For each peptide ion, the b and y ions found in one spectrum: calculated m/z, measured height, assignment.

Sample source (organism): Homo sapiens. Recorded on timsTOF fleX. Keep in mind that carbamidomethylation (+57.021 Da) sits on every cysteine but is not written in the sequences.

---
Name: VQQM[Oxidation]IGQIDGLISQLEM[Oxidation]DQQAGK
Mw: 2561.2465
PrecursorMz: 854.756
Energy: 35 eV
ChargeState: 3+
productMz: [356.193,403.230,616.312,738.872,793.351,801.392,922.393,973.978,1029.503,1035.478,1312.693]
rel: [0.71,0.42,0.98,0.91,0.42,0.56,0.16,0.36,0.73,1.00,0.47]
label: ["b3","y4","b5","y13^2","y7","b7","y8","y18^2","b9","y9","b12"]

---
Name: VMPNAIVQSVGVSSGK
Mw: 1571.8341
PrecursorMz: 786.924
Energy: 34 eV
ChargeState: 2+
productMz: [513.249,534.288,626.333,633.357,720.389,725.401,848.447,853.460,947.516,1060.600,1245.680]
rel: [1.00,0.67,0.72,0.55,0.55,0.63,0.64,0.57,0.80,0.61,0.28]
label: ["b5","y6","b6","y7","y8","b7","y9","b8","y10","y11","y13"]

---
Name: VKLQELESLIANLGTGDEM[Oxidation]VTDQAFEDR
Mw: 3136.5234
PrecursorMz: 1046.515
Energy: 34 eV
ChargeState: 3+
productMz: [419.188,566.257,637.294,669.885,726.427,736.304,765.353,805.462,840.483,843.849,891.486,900.391,956.007,957.413,981.427,992.931,1040.599,1049.473,1080.496,1129.583,1153.683,1251.126,1286.644,1451.847,1528.622,1609.916,1686.691]
rel: [0.39,0.41,0.44,0.67,0.73,0.17,0.42,0.43,0.33,0.45,0.24,0.31,0.32,0.31,0.43,0.91,0.45,0.39,0.18,0.43,0.37,0.16,1.00,0.38,0.11,0.24,0.22]
label: ["y3","y4","y5","b12^2","b13^2","y12^2","y6","b15^2","b7","y15^2","b17^2","y16^2","b18^2","y17^2","y8","y18^2","b9","y19^2","y9","b21^2","b10","b23^2","b24^2","b13","y13","b15","y15"]

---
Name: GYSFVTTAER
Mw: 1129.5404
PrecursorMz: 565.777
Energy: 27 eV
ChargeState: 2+
productMz: [308.124,375.199,455.193,476.246,554.261,577.294,655.309,676.362,756.356,823.431,910.463]
rel: [0.35,0.50,0.36,0.44,0.42,0.95,0.23,1.00,0.31,0.34,0.50]
label: ["b3","y3","b4","y4","b5","y5","b6","y6","b7","y7","y8"]

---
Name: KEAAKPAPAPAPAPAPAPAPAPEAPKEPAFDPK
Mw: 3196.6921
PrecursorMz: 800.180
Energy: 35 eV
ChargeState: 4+
productMz: [244.166,329.182,397.232,400.219,432.751,481.277,516.795,565.322,600.840,663.340,674.351,684.885,747.385,768.930,782.904,831.430,852.975,864.494,866.949,915.475,950.994,985.547,999.520,1028.541,1032.584,1035.039,1083.565,1200.674,1325.674,1368.763,1493.763]
rel: [0.22,0.17,0.38,0.05,0.50,0.38,0.57,0.43,0.32,0.34,0.23,0.36,0.34,0.39,0.36,0.26,0.28,0.13,0.43,0.44,0.11,0.27,1.00,0.32,0.17,0.27,0.27,0.12,0.06,0.12,0.24]
label: ["y2","b3","b8^2","b4","b9^2","b10^2","b11^2","b12^2","b13^2","y12^2","y6","b15^2","y14^2","b17^2","y15^2","y16^2","b19^2","b9","y17^2","y18^2","y19^2","b22^2","y20^2","y9","b11","y21^2","y22^2","b13","y12","b15","y14"]

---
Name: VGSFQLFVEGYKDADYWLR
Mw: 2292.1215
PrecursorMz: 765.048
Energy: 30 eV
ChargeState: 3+
productMz: [519.256,632.340,637.346,643.812,779.409,831.402,887.944,938.437,951.973,1025.507,1097.534]
rel: [1.00,0.25,0.75,0.73,0.45,0.96,0.87,0.59,0.73,0.69,0.13]
label: ["b5","b6","y4","y10^2","b7","y13^2","y14^2","y7","y15^2","y16^2","y18^2"]

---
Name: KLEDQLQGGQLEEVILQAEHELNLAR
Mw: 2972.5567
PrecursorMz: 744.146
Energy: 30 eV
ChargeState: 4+
productMz: [364.203,371.229,428.232,456.743,473.283,485.254,486.256,491.259,526.778,549.283,586.367,590.807,605.825,614.314,647.349,670.346,703.891,715.410,727.398,734.868,753.425,784.402,817.947,840.944,852.469,855.457,882.468,897.486,912.479,939.010,969.500,981.511,997.034,1003.039,1031.550,1052.548,1060.061,1061.555,1097.559,1124.090,1180.607,1180.632,1194.606,1210.643,1293.691,1339.685,1567.796]
rel: [0.28,0.16,0.32,0.22,0.10,0.51,0.03,0.19,0.48,0.49,0.12,0.72,0.36,0.42,0.49,0.47,0.74,0.12,0.56,0.73,0.28,0.28,1.00,0.21,0.12,0.52,0.86,0.22,0.19,0.40,0.11,0.16,0.13,0.28,0.19,0.24,0.54,0.15,0.15,0.10,0.10,0.10,0.17,0.17,0.03,0.06,0.10]
label: ["b6^2","b3","b7^2","b8^2","y4","b9^2","b4","y8^2","y9^2","b10^2","y5","y10^2","b11^2","b5","y11^2","b12^2","y12^2","y6","b6","b13^2","y13^2","b14^2","y14^2","b15^2","y7","b7","y15^2","b16^2","b8","y16^2","b9","y8","b18^2","y17^2","y18^2","y9","y19^2","b19^2","b10","y20^2","y10","y21^2","b21^2","b11","y11","b12","b14"]

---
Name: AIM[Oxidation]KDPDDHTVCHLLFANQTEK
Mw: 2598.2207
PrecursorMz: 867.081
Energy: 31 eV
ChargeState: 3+
productMz: [575.286,600.822,690.342,825.374,950.494,1012.978,1070.492,1134.539,1200.637]
rel: [0.23,0.62,0.25,0.45,0.36,0.92,0.49,1.00,0.51]
label: ["b5","y10^2","y6","b14^2","y8","y17^2","y18^2","y19^2","y10"]

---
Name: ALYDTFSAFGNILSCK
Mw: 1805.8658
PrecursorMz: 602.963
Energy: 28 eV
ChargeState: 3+
productMz: [307.143,394.175,507.260,548.776,564.266,620.344,711.335,734.387,791.408,869.404,938.476,1009.514,1096.546]
rel: [0.52,0.96,0.71,0.82,0.70,1.00,0.29,0.41,0.91,0.36,0.32,0.33,0.48]
label: ["y2","y3","y4","y10^2","b5","y5","b6","y6","y7","b8","y8","y9","y10"]

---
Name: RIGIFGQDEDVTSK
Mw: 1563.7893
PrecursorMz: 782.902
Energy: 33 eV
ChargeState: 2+
productMz: [440.298,921.416,978.437,1016.516,1131.543]
rel: [1.00,0.12,0.39,0.64,0.56]
label: ["b4","y8","y9","b9","b10"]

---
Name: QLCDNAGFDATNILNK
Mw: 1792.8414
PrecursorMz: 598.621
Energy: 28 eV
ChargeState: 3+
productMz: [387.229,402.181,444.743,487.324,517.208,546.788,582.306,601.367,631.250,702.288,702.414,759.309,773.452,888.479,1021.404,1035.547,1092.442,1092.568,1307.532]
rel: [0.75,0.39,0.26,0.10,0.67,0.88,0.71,0.43,0.83,0.38,0.75,1.00,0.61,0.61,0.42,0.12,0.32,0.31,0.21]
label: ["y7^2","b3","y8^2","y4","b4","y10^2","y11^2","y5","b5","b6","y6","b7","y7","y8","b9","y9","b10","y10","b12"]

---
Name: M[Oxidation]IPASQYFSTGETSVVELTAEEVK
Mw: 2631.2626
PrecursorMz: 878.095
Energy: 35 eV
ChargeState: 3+
productMz: [246.181,261.127,358.180,375.224,429.217,504.266,509.277,575.304,644.307,652.851,676.351,789.435,807.371,913.457,918.478,954.439,994.989,1017.546,1041.471,1116.615,1142.519,1186.579,1199.540,1203.647,1304.694,1328.583,1429.630,1516.662,1591.806]
rel: [0.70,0.39,0.49,0.40,0.39,0.42,1.00,0.83,0.46,0.34,0.63,0.73,0.63,0.25,0.72,0.51,0.61,0.63,0.21,0.20,0.40,0.63,0.37,0.11,0.24,0.44,0.47,0.13,0.15]
label: ["y2","b2","b3","y3","b4","y4","y9^2","y5","b6","y12^2","y6","y7","b7","y17^2","y8","b8","y18^2","y9","b9","y10","b10","y22^2","b11","y11","y12","b12","b13","b14","y15"]

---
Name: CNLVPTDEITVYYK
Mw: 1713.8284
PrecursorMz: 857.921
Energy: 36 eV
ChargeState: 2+
productMz: [275.081,388.165,473.239,487.233,572.308,673.356,786.440,915.482,929.403,1030.509,1042.487,1228.610,1242.604,1327.678,1440.762]
rel: [0.47,0.23,0.76,0.67,0.34,0.06,0.34,0.32,0.27,0.51,0.27,1.00,0.13,0.14,0.32]
label: ["b2","b3","y3","b4","y4","y5","y6","y7","b8","y8","b9","y10","b11","y11","y12"]